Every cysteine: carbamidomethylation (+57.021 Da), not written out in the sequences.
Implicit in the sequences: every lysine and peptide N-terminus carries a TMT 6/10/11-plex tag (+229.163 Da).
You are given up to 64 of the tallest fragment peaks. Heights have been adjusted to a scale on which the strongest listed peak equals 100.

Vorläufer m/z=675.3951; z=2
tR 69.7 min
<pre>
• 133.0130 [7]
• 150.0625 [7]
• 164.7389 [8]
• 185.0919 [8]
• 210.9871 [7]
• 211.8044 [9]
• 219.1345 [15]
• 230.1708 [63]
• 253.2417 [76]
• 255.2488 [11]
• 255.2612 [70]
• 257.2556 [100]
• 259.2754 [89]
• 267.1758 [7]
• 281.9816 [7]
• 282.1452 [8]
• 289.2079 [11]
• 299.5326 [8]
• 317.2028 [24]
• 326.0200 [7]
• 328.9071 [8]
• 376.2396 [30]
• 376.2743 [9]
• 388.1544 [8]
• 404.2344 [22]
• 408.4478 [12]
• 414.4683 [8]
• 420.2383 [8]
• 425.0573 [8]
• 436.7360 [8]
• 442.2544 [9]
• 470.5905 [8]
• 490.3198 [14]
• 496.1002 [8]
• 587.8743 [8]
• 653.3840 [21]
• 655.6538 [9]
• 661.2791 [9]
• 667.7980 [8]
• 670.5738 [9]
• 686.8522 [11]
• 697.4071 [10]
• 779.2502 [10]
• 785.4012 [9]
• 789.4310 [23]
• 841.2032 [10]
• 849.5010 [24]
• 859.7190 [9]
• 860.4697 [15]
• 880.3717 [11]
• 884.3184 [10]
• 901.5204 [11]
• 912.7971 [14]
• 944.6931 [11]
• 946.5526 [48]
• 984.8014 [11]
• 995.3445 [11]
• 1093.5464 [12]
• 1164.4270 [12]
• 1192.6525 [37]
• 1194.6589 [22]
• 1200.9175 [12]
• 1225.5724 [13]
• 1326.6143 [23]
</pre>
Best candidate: SSPPVYNK
Probability: 99%
Modifications: only the fixed ones
Formula: C56[13C]8H102N12[15N]2O17
Calculated mass: 1348.7756 Da
Precursor mass error: +0.0 ppm
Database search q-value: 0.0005
Protein's organism: Mytilus galloprovincialis
Measured neutral mass: 1348.776 Da
Peak identities: tag ion 230.1708 | y6 946.5526 | a2 376.2396 | b1 317.2028 | y5 849.5010 | b2 404.2344 | y3 653.3840 | b6 860.4697 | y2 490.3198 | a1 289.2079 | b5 697.4071 | y1 376.2743

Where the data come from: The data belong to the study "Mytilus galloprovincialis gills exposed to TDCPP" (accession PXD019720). Species: Mytilus galloprovincialis. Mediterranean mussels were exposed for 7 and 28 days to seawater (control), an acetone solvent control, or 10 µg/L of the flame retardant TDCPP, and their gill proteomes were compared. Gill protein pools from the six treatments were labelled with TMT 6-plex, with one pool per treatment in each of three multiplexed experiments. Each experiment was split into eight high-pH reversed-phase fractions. The enzyme used for digestion was trypsin. The spectra were recorded on LTQ Orbitrap Elite.